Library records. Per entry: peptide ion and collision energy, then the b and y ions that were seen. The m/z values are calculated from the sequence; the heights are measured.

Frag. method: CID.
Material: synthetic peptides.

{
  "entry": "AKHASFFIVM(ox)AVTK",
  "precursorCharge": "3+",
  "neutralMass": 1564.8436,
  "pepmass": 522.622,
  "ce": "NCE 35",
  "MZ": [200.139,204.621,248.160,283.154,321.672,332.689,337.198,347.229,389.231,395.206,408.235,418.266,451.748,462.765,495.267,501.282,536.299,565.301,574.800,610.318,642.336,659.852,664.370,683.863,710.376,777.454,789.404,902.488,924.522,1001.557],
  "rel_int": [0.010,0.020,0.060,0.020,0.040,0.190,0.010,0.040,0.260,0.360,0.060,0.120,1.000,0.090,0.070,0.420,0.010,0.390,0.100,0.080,0.100,0.140,0.830,0.130,0.220,0.290,0.170,0.100,0.040,0.010],
  "ion": ["b2","b4(2+)","y2","y5(2+)","b6(2+)","y6(2+)","b3","y3","y7(2+)","b7(2+)","b4","y4","b8(2+)","y8(2+)","b5","b9(2+)","y9(2+)","y5","b10(2+)","b11(2+)","b6","b12(2+)","y6","y12(2+)","b13(2+)","y7","b7","b8","y8","b9"]
}

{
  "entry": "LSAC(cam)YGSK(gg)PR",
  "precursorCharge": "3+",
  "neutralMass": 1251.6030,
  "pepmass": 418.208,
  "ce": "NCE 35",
  "MZ": [175.119,201.123,257.658,272.172,301.174,329.685,411.217,432.191,491.227,514.310,526.751,570.267,595.254,601.342,658.363,821.426],
  "rel_int": [0.020,0.130,0.020,0.230,0.030,0.040,0.030,0.020,0.100,0.050,1.000,0.580,0.010,0.050,0.090,0.080],
  "ion": ["y1","b2","y3(2+)","y2","y4(2+)","y5(2+)","y6(2+)","b4","b8(2+)","y3","y8(2+)","y9(2+)","b5","y4","y5","y6"]
}

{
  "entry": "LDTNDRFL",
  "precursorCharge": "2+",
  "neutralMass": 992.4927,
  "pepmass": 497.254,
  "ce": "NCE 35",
  "MZ": [229.118,279.170,330.166,383.198,431.706,435.271,440.712,444.209,550.298,559.236,664.341,715.337,765.389,862.405,880.416],
  "rel_int": [0.391,0.130,0.087,0.261,0.522,0.130,0.217,0.087,0.217,0.087,0.261,0.130,1.000,0.217,0.174],
  "ion": ["b2","y2","b3","y6(2+)","b7(2+)","y3","y7(2+)","b4","y4","b5","y5","b6","y6","b7","y7"]
}

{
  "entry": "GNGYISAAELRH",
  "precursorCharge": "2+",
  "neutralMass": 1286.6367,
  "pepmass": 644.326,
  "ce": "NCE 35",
  "MZ": [312.178,392.156,425.262,448.751,505.241,530.283,554.305,558.793,566.791,592.273,615.815,625.342,696.379,783.411,863.389,896.495,1059.558,1116.580,1132.575],
  "rel_int": [0.075,0.100,0.150,0.050,0.075,0.175,0.225,0.250,0.050,0.075,0.100,0.375,0.300,1.000,0.025,0.500,0.025,0.050,0.450],
  "ion": ["y2","b4","y3","y8(2+)","b5","y9(2+)","y4","y10(2+)","b11(2+)","b6","y11(2+)","y5","y6","y7","b9","y8","y9","y10","b11"]
}

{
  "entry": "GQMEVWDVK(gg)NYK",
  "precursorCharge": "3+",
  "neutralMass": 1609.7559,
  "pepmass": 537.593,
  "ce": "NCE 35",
  "MZ": [186.087,317.128,333.682,383.216,424.219,440.730,446.170,583.304,647.825,666.357,713.345,731.318,732.832,765.425,880.452],
  "rel_int": [0.060,0.010,0.020,0.030,0.030,0.050,0.010,0.100,0.090,0.040,1.000,0.030,0.020,0.020,0.020],
  "ion": ["b2","b3","y4(2+)","y5(2+)","y3","y6(2+)","b4","y8(2+)","y9(2+)","y4","y10(2+)","b6","b11(2+)","y5","y6"]
}

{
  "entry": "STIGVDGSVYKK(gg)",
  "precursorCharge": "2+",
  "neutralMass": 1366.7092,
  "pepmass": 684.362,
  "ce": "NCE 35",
  "MZ": [261.156,302.171,359.193,389.251,455.735,458.261,505.269,533.780,552.314,554.288,573.288,590.322,630.309,640.846,651.382,717.341,738.414,795.436,816.410,910.463,979.473,1009.531,1066.553,1107.568,1179.637],
  "rel_int": [0.190,0.020,0.090,0.210,0.010,0.140,0.030,0.120,0.420,0.030,0.150,0.580,0.040,0.050,0.240,0.030,0.100,0.480,0.060,1.000,0.070,0.110,0.380,0.120,0.040],
  "ion": ["y1","b3","b4","y2","y7(2+)","b5","y8(2+)","y9(2+)","y3","b11(2+)","b6","y10(2+)","b7","y11(2+)","y4","b8","y5","y6","b9","y7","b10","y8","y9","b11","y10"]
}

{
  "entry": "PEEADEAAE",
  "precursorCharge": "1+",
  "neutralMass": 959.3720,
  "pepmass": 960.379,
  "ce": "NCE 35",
  "MZ": [356.145,427.182,542.209,671.252,734.284,742.289,813.326,863.326],
  "rel_int": [0.290,0.330,0.450,0.160,0.010,0.870,1.000,0.050],
  "ion": ["b3","b4","b5","b6","y7","b7","b8","y8"]
}

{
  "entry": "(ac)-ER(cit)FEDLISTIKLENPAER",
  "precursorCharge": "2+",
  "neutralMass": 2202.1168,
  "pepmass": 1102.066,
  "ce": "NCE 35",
  "MZ": [472.251,476.214,586.294,629.344,685.886,715.337,720.284,742.428,799.941,809.422,828.421,833.368,866.444,914.970,937.997,946.452,950.489,956.516,1015.010,1016.539,1033.484,1069.600,1170.648,1257.680,1370.764,1483.848,1488.794,1598.875,1617.837,1727.917],
  "rel_int": [0.160,0.090,0.860,0.030,0.040,0.390,0.330,0.420,0.180,0.030,1.000,0.190,0.110,0.040,0.760,0.110,0.060,0.970,0.230,0.030,0.160,0.640,0.090,0.650,0.380,0.440,0.040,0.060,0.110,0.030],
  "ion": ["y4","b3","y5","y11(2+)","y12(2+)","y6","b5","y13(2+)","y14(2+)","b13(2+)","y7","b6","b14(2+)","b15(2+)","y16(2+)","b7","b16(2+)","y8","b17(2+)","y17(2+)","b8","y9","y10","y11","y12","y13","b12","y14","b13","y15"]
}

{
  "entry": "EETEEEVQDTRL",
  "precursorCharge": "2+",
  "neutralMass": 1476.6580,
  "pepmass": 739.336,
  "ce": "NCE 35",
  "MZ": [259.092,288.203,360.140,389.251,489.183,504.278,559.770,610.294,618.225,632.336,673.789,674.815,731.405,747.268,846.336,860.447,974.395,989.490,1089.422,1118.532,1190.469],
  "rel_int": [0.030,0.130,0.080,0.310,0.080,0.430,0.020,0.030,0.120,0.660,1.000,0.530,0.330,0.040,0.280,0.230,0.180,0.180,0.110,0.120,0.100],
  "ion": ["b2","y2","b3","y3","b4","y4","y9(2+)","y10(2+)","b5","y5","b11(2+)","y11(2+)","y6","b6","b7","y7","b8","y8","b9","y9","b10"]
}

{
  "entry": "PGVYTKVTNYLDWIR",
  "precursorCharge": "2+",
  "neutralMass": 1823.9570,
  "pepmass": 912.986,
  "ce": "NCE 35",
  "MZ": [288.203,417.213,474.282,490.253,518.261,589.309,590.311,646.356,654.359,676.348,702.393,704.883,745.424,769.388,786.414,835.949,846.472,864.459,865.457,960.515,979.500,1080.547,1123.578,1179.616,1236.662,1307.711,1351.689,1408.758,1537.769,1571.822,1650.853],
  "rel_int": [0.020,0.070,0.520,0.030,0.080,0.160,0.050,0.220,0.060,0.010,0.140,0.030,0.150,0.030,0.230,0.100,0.100,0.110,0.210,0.070,0.270,1.000,0.070,0.940,0.090,0.340,0.290,0.290,0.030,0.070,0.050],
  "ion": ["y2","b4","y3","y7(2+)","b5","y4","y9(2+)","b6","y10(2+)","b12(2+)","y5","y11(2+)","b7","b13(2+)","y12(2+)","y13(2+)","b8","y14(2+)","y6","b9","y7","y8","b10","y9","b11","y10","b12","y11","b13","y12","b14"]
}

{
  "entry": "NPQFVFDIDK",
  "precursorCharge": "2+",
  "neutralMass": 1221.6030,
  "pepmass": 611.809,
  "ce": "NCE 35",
  "MZ": [212.103,262.140,340.162,375.224,442.232,487.230,490.251,506.261,554.787,586.298,637.319,733.367,736.388,848.394,883.456,961.478,1011.515,1076.505],
  "rel_int": [0.020,0.040,0.080,0.090,0.030,0.100,0.140,0.170,1.000,0.120,0.360,0.050,0.310,0.060,0.400,0.040,0.100,0.030],
  "ion": ["b2","y2","b3","y3","y7(2+)","b4","y4","y8(2+)","y9(2+)","b5","y5","b6","y6","b7","y7","b8","y8","b9"]
}

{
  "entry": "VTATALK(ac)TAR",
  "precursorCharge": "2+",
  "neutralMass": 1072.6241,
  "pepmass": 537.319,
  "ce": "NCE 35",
  "MZ": [175.119,201.123,246.156,272.160,315.700,347.204,351.219,373.208,401.743,437.261,444.245,487.785,517.309,557.329,630.393,701.430,727.435,802.478,828.483,873.515,899.520,974.563],
  "rel_int": [0.110,0.190,0.260,0.030,0.010,0.570,0.020,0.160,0.030,0.370,0.340,0.110,0.650,0.220,1.000,0.490,0.340,0.470,0.190,0.800,0.150,0.050],
  "ion": ["y1","b2","y2","b3","y5(2+)","y3","y6(2+)","b4","y7(2+)","y8(2+)","b5","y9(2+)","y4","b6","y5","y6","b7","y7","b8","y8","b9","y9"]
}

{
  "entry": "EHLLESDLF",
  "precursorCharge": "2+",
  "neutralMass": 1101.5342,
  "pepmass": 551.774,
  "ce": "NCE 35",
  "MZ": [166.086,267.109,279.170,380.193,394.197,412.693,469.235,481.229,493.277,610.272,622.320,709.352,723.356,824.378,937.463],
  "rel_int": [0.220,0.020,0.080,0.030,0.030,0.060,0.440,0.110,0.070,0.040,0.160,0.060,0.020,0.270,1.000],
  "ion": ["y1","b2","y2","b3","y3","b7(2+)","b8(2+)","y4","b4","y5","b5","b6","y6","b7","b8"]
}